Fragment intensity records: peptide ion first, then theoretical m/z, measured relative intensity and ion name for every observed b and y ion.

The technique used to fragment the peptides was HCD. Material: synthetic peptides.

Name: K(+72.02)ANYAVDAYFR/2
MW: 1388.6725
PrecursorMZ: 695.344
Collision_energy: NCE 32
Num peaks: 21
175.119 630 y1
272.160 762 b2
322.187 116 y2
360.190 76 b6(2+)
386.203 766 b3
453.222 4 b8(2+)
485.251 243 y3
502.745 6 y8(2+)
549.267 276 b4
556.288 574 y4
595.285 220 y10(2+)
608.288 28 b10(2+)
671.315 390 y5
719.372 17 b6
770.383 447 y6
834.399 4 b7
841.420 799 y7
905.436 6 b8
1004.484 463 y8
1118.526 999 y9
1189.564 452 y10

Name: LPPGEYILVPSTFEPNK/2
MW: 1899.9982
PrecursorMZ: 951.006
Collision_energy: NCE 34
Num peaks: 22
147.113 93 y1
211.144 205 b2
261.156 100 y2
358.208 737 y3
365.218 29 b4
487.251 72 y4
494.261 57 b5
634.320 65 y5
657.324 253 b6
735.367 39 y6
770.408 310 b7
822.399 55 y7
845.938 19 y15(2+)
883.492 61 b8
894.464 370 y16(2+)
919.452 999 y8
982.561 73 b9
1018.520 242 y9
1131.604 212 y10
1407.752 85 y12
1593.816 50 y14
1690.869 185 y15

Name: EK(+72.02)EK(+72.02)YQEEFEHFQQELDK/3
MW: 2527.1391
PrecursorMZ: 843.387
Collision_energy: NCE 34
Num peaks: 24
147.113 757 y1
262.140 812 y2
330.166 999 b2
375.224 368 y3
459.209 219 b3
504.266 233 y4
522.759 174 y8(2+)
587.280 68 y9(2+)
632.325 210 y5
659.325 62 b4
660.815 62 y10(2+)
725.336 179 y11(2+)
760.384 299 y6
789.857 231 y12(2+)
853.886 117 y13(2+)
907.452 575 y7
935.418 387 y14(2+)
1035.476 239 y15(2+)
1044.511 506 y8
1099.997 76 y16(2+)
1173.553 287 y9
1320.622 336 y10
1449.664 246 y11
1578.707 158 y12

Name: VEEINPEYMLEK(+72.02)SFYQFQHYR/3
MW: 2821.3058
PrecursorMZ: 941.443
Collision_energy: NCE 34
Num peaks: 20
175.119 363 y1
229.118 999 b2
338.182 175 y2
358.161 572 b3
471.245 37 b4
475.241 231 y3
603.300 187 y4
738.357 29 y10(2+)
750.368 247 y5
878.427 227 y6
924.941 49 y13(2+)
1006.472 65 y14(2+)
1041.490 338 y7
1119.520 103 y16(2+)
1188.558 257 y8
1275.591 620 y9
1475.707 416 y10
1604.749 332 y11
1717.833 231 y12
1848.874 107 y13

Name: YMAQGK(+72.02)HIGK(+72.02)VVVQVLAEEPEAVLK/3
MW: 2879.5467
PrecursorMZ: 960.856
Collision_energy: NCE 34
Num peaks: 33
147.113 150 y1
260.197 241 y2
295.111 289 b2
359.265 156 y3
366.148 98 b3
430.302 242 y4
494.207 67 b4
629.816 871 b10(2+)
656.398 999 y6
663.369 28 y12(2+)
679.350 718 b11(2+)
728.884 321 b12(2+)
751.344 36 b6
778.419 126 b13(2+)
785.440 262 y7
842.448 104 b14(2+)
888.403 168 b7
891.982 65 b15(2+)
914.483 490 y8
985.520 918 y9
1001.487 242 b8
1058.509 154 b9
1098.604 905 y10
1197.672 370 y11
1258.625 416 b10
1293.729 42 y23(2+)
1325.731 200 y12
1357.693 474 b11
1424.800 168 y13
1456.762 297 b12
1523.868 43 y14
1555.830 206 b13
1683.889 43 b14

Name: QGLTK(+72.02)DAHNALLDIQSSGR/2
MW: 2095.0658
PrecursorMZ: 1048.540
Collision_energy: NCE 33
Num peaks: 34
175.119 151 y1
186.087 112 b2
232.140 59 y2
299.171 166 b3
319.172 92 y3
400.219 54 b4
406.204 302 y4
534.263 317 y5
647.347 999 y6
655.844 153 y12(2+)
691.363 39 y13(2+)
715.362 39 b6
748.876 33 y14(2+)
762.374 516 y7
786.399 33 b7
848.934 87 y15(2+)
875.458 416 y8
899.458 159 y16(2+)
923.458 147 b8
956.000 68 y17(2+)
984.511 32 y18(2+)
988.542 425 y9
1037.501 56 b9
1059.579 563 y10
1108.538 58 b10
1173.622 832 y11
1221.622 74 b11
1310.681 620 y12
1334.706 46 b12
1381.718 434 y13
1449.733 37 b13
1496.745 341 y14
1696.861 97 y15
1797.909 38 y16

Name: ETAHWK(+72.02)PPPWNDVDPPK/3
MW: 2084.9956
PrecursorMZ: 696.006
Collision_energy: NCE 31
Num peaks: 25
147.113 273 y1
171.113 121 y3(2+)
231.098 148 b2
244.166 334 y2
341.218 999 y3
392.695 27 y7(2+)
413.198 118 b6(2+)
439.194 119 b4
461.725 213 b7(2+)
510.251 95 b8(2+)
534.261 6 y9(2+)
555.314 57 y5
558.777 66 b9(2+)
582.788 79 y10(2+)
631.314 199 y11(2+)
670.341 107 y6
708.838 46 b11(2+)
784.384 219 y7
825.389 427 b6
970.452 83 b16(2+)
970.463 83 y8
1067.516 373 y9
1116.547 22 b9
1164.568 156 y10
1261.621 36 y11

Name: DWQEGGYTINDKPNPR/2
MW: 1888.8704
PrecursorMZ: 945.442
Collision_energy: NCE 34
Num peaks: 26
175.119 182 y1
272.172 217 y2
302.114 493 b2
386.215 52 y3
430.172 146 b3
477.262 42 y8(2+)
483.267 827 y4
527.786 43 y9(2+)
559.215 78 b4
611.362 999 y5
616.236 45 b5
637.828 50 y11(2+)
666.339 107 y12(2+)
673.258 54 b6
726.389 144 y6
730.860 121 y13(2+)
794.889 81 y14(2+)
840.432 527 y7
887.929 86 y15(2+)
953.516 251 y8
1054.564 536 y9
1217.627 194 y10
1274.649 315 y11
1331.670 894 y12
1460.713 639 y13
1588.771 77 y14

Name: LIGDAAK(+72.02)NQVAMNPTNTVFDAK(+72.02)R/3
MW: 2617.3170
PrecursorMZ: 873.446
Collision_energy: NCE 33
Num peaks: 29
175.119 278 y1
227.175 243 b2
284.197 72 b3
375.235 81 y2
399.224 60 b4
446.272 534 y3
470.261 42 b5
492.261 210 b9(2+)
541.298 59 b6
541.796 84 b10(2+)
561.299 229 y4
577.314 53 b11(2+)
610.817 183 y10(2+)
708.367 999 y5
741.414 124 b7
807.436 459 y6
855.457 94 b8
908.484 408 y7
983.516 234 b9
1022.527 486 y8
1029.520 25 b19(2+)
1082.584 134 b10
1123.574 240 y9
1153.621 111 b11
1220.627 932 y10
1222.610 144 b22(2+)
1334.670 213 y11
1465.710 105 y12
1536.748 55 y13